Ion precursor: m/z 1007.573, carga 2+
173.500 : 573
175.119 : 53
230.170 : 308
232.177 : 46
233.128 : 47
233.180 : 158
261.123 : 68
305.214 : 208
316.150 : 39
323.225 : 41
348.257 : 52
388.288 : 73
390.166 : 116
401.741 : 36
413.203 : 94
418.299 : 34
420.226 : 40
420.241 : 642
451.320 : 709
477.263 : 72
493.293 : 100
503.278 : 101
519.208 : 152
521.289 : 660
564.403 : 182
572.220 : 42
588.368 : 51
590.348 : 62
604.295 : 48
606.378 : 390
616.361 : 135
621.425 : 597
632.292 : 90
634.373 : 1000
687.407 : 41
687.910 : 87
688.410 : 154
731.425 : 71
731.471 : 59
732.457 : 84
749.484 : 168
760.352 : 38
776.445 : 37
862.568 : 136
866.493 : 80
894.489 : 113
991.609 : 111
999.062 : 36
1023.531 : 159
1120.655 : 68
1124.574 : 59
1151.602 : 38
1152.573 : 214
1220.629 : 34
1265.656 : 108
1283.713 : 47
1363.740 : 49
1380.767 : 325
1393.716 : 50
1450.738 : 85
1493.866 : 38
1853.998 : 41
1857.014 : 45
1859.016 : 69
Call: (tmtpro)-DTLPYEELQGLK(tmtpro) 0.99
Modified residues: a TMTpro tag on the N-terminus and a TMTpro tag on K12 | Formula: C79[13C]14H150N16[15N]4O28 | Intensity explained: 75% | Cleavages seen: 11 of 11 | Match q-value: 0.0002 | Organism: Rattus norvegicus
Identified fragments: 451.320 [y1], 564.403 [y2], 621.425 [y3], 749.484 [y4], 862.568 [y5], 991.609 [y6], 1120.655 [y7], 1283.713 [y8], 1380.767 [y9], 420.241 [b1], 521.289 [b2], 634.373 [b3], 731.425 [b4], 894.489 [b5], 1023.531 [b6], 1152.573 [b7], 1265.656 [b8], 1393.716 [b9], 1450.738 [b10], 731.471 [y4-H2O], 732.457 [y4-NH3], 1363.740 [y9-NH3], 503.278 [b2-H2O], 616.361 [b3-H2O], 493.293 [a2], 606.378 [a3], 866.493 [a5], 1124.574 [a7], 999.062 [prec-NH3²⁺], 233.128 [internal PY-CO], 261.123 [internal PY], 390.166 [internal PYE], 519.208 [internal PYEE], 632.292 [internal PYEEL], 760.352 [internal PYEELQ], 305.214 [whole tag]

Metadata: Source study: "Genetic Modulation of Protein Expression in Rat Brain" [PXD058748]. Sample species: Rattus norvegicus. Experimental condition: material: whole brain. Digestion enzyme: trypsin. Spectra were recorded on Orbitrap Fusion using HCD fragmentation.